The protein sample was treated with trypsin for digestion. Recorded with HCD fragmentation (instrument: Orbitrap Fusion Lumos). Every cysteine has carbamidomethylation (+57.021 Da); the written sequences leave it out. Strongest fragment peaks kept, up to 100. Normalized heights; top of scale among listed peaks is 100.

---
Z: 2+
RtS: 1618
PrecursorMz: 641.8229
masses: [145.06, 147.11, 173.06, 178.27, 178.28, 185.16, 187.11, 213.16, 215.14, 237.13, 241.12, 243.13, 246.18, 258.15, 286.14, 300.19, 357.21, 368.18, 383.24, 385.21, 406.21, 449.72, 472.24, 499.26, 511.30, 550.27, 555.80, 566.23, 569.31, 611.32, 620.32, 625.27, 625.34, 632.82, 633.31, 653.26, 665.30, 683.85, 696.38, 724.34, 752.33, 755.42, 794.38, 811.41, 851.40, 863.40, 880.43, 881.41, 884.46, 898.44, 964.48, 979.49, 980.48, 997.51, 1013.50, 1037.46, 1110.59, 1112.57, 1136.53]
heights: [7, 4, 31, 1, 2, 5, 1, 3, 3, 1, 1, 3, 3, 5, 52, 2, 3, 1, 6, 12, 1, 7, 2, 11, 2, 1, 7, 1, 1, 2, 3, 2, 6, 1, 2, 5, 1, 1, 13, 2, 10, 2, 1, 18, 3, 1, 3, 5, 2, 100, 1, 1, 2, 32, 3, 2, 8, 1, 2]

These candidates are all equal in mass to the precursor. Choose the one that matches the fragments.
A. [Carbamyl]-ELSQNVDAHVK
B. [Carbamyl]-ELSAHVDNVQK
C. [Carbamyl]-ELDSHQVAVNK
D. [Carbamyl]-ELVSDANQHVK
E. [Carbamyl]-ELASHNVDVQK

D - [Carbamyl]-ELVSDANQHVK. b and y ions matched to peaks: 12 for A, 8 for B, 9 for C, 20 for D and 9 for E.

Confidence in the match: fairly high
What each peak is:
898.44 → y8
286.14 → b2
997.51 → y9
173.06 → b1
811.41 → y7
696.38 → y6
385.21 → b3
499.26 → y9++
1110.59 → y10
145.06 → a1
449.72 → y8++
555.80 → y10++
383.24 → y3
625.34 → y5
258.15 → a2
881.41 → y8-NH3
185.16 → internal-LV-CO
147.11 → y1
880.43 → y8-H2O
246.18 → y2
357.21 → a3
213.16 → internal-LV
633.31 → prec-NH3++
1037.46 → b9
511.30 → y4
300.19 → internal-LVS
1136.53 → b10
980.48 → y9-NH3
472.24 → b4
979.49 → y9-H2O
187.11 → internal-VS
237.13 → internal-HV
794.38 → y7-NH3
632.82 → prec-H2O++
406.21 → y7++